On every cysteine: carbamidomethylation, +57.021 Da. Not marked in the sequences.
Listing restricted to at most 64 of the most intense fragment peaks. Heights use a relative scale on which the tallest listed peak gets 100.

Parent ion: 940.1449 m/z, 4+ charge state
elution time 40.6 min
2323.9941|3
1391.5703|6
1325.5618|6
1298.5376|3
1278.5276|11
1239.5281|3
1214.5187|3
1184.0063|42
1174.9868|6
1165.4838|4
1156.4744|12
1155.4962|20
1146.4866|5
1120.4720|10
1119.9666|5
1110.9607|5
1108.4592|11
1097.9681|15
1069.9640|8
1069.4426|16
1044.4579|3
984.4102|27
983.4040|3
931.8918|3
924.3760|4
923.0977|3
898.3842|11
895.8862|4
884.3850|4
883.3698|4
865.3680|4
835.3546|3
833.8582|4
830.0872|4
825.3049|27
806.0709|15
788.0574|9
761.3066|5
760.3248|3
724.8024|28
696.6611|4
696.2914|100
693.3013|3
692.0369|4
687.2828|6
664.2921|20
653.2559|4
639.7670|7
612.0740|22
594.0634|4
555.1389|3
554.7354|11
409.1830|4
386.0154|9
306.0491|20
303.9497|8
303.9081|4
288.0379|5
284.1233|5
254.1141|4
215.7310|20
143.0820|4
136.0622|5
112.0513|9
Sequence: GDP[+15.9949]GFQGAHGEP[+15.9949]GSRGEP[+15.9949]GEP[+15.9949]GTAGP[+15.9949]P[+15.9949]GPSVGDEDSM[+15.9949]R - 35%
Matched peaks: y3 (409.18), y5 (653.26), y7 (825.30), y8 (924.38), y10 (1108.46), y10^2 (554.74), y11 (1165.48), y12 (1278.53), y12^2 (639.77), y13 (1391.57), y13^2 (696.29), y14^2 (724.80), y15^2 (760.32), y18^2 (895.89), b9 (883.37), b11 (1069.44), b20^2 (984.41), b23^2 (1119.97), b24^2 (1155.50), b25^2 (1184.01), b28^2 (1325.56), y7-CH4SO (761.31), y10-CH4SO (1044.46), y13-CH4SO^2 (664.29), y13-H2O^2 (687.28), b9-H2O (865.37), b23-H2O^2 (1110.96), b24-H2O^2 (1146.49), b25-H2O^2 (1174.99), int. GP[+15.9949]P[+15.9949] (284.12), b23^2+i (1120.47)

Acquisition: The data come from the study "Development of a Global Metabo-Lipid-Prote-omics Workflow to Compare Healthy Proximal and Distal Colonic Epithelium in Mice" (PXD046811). Species sampled: Mus musculus. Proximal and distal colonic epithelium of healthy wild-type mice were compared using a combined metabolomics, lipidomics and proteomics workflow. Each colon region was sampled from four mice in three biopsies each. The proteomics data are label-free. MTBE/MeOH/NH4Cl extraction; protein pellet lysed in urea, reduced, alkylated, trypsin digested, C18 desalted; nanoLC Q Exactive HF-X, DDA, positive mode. The sample: genotype: wild type; health: healthy. Enzymatic digestion was performed using trypsin. Note that the data were acquired on Q Exactive HF-X with HCD fragmentation.